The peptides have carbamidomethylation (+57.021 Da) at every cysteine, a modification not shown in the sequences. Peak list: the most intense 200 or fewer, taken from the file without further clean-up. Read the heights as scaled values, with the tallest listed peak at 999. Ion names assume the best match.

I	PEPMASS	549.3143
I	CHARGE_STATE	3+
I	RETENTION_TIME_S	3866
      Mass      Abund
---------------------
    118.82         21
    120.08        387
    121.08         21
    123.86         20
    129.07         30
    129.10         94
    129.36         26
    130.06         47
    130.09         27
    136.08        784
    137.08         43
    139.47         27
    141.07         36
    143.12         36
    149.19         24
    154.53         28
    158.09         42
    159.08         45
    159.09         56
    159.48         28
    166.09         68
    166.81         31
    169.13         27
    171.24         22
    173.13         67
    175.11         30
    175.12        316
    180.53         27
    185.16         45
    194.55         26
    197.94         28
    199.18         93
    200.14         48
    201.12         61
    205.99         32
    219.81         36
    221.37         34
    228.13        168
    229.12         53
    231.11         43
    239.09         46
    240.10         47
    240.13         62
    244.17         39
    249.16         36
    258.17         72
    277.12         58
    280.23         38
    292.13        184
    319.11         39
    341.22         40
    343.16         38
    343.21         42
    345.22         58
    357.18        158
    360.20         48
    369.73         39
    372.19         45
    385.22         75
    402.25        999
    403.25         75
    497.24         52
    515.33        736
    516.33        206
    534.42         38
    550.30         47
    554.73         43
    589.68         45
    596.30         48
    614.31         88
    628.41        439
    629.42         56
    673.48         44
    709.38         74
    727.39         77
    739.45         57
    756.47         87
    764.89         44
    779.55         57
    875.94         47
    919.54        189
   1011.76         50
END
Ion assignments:
y1 175.12
y3 345.22
y4 402.25
y5 515.33
y5^2 258.17
y6 628.41
y7 756.47
y8 919.54
b2 159.08
b6 614.31
b7 727.39
y1-NH3 158.09
y4-NH3 385.22
y7-NH3 739.45
b2-H2O 141.07
b3-H2O 240.13
b5-H2O 497.24
b6-H2O 596.30
b7-H2O 709.38
int(TV-CO) 173.13
int(VQ-CO) 200.14
int(TV) 201.12
int(VQ) 228.13
int(EV) 229.12
int(YQ) 292.13
int(LIGG) 341.22
int(VQE) 357.18
immonium Y 136.08
immonium Y+i 137.08
y4+i 403.25
y5+i 516.33
y6+i 629.42
Best hit: GTVQEVIYQLIGGLR
Estimated probability: 99%
Other possibilities: none close
Modifications: none; Elemental formula: C74H124N20O22; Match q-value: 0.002

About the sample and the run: Proteins were digested with trypsin. The mass spectrometer used was Q Exactive, with HCD as the fragmentation method.